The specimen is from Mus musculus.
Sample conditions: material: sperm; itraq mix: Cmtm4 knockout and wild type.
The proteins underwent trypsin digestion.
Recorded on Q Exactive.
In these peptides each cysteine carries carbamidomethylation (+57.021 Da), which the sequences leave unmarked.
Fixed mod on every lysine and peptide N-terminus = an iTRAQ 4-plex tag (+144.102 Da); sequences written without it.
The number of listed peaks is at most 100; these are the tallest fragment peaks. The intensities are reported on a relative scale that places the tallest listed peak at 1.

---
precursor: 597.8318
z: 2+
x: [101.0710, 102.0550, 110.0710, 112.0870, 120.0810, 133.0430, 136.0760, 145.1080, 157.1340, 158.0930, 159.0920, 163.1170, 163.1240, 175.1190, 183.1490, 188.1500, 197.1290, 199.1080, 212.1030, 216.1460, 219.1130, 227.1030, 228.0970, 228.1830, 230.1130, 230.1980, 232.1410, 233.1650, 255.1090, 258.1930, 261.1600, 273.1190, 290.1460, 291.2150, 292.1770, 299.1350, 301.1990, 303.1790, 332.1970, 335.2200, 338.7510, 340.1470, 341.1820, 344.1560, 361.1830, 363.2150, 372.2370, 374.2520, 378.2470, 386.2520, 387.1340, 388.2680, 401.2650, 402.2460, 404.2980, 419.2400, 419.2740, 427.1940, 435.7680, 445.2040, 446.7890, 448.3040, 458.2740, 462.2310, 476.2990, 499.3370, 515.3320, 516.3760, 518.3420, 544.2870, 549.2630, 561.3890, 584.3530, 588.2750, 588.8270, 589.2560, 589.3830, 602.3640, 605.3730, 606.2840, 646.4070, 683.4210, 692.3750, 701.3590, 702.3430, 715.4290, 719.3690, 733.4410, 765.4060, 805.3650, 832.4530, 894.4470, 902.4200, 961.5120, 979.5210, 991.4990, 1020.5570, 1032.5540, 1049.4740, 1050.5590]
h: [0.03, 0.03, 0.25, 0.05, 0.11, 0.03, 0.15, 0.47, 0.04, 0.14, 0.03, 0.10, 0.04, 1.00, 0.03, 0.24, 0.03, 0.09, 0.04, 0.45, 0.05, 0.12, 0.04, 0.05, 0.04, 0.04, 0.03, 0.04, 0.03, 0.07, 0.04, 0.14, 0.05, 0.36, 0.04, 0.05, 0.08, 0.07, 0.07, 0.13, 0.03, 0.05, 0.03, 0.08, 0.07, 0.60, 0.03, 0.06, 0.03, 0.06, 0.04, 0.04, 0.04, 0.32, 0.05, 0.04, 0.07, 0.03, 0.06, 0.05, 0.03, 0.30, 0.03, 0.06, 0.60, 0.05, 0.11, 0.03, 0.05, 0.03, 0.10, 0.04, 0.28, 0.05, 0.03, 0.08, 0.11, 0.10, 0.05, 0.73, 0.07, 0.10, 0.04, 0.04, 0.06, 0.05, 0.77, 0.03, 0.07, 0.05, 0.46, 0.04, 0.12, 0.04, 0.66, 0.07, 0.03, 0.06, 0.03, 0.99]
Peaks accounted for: 112.0870 -> Imm-R-NH3; 120.0810 -> Imm-F; 145.1080 -> intact tag; 158.0930 -> y1-NH3; 175.1190 -> y1; 188.1500 -> a1; 216.1460 -> b1; 233.1650 -> int(FL-CO); 261.1600 -> int(FL); 273.1190 -> y2-NH3; 290.1460 -> y2; 335.2200 -> a2; 344.1560 -> y3-NH3; 361.1830 -> y3; 363.2150 -> b2; 445.2040 -> y4-NH3; 448.3040 -> a3; 462.2310 -> y4; 476.2990 -> b3; 549.2630 -> y5; 561.3890 -> a4; 588.2750 -> y6-H2O; 588.8270 -> p-H2O++; 589.2560 -> y6-NH3; 589.3830 -> b4; 606.2840 -> y6; 646.4070 -> b5; 701.3590 -> y7-H2O; 702.3430 -> y7-NH3; 715.4290 -> b6-H2O; 719.3690 -> y7; 733.4410 -> b6; 832.4530 -> y8; 961.5120 -> y9-H2O; 979.5210 -> y9; 1020.5570 -> b9
Candidate: AFLLGSTADR
Match confidence: 0.99
PTMs: only the fixed ones
Monoisotopic mass: 1193.6526 Da
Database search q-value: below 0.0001
Protein match: Maestro heat-like repeat-containing protein family member 1 (Mroh1, E0CZ22)
Position in protein: 1180-1189
Observed mass: 1193.649 Da
Residues whose order the peaks leave open: none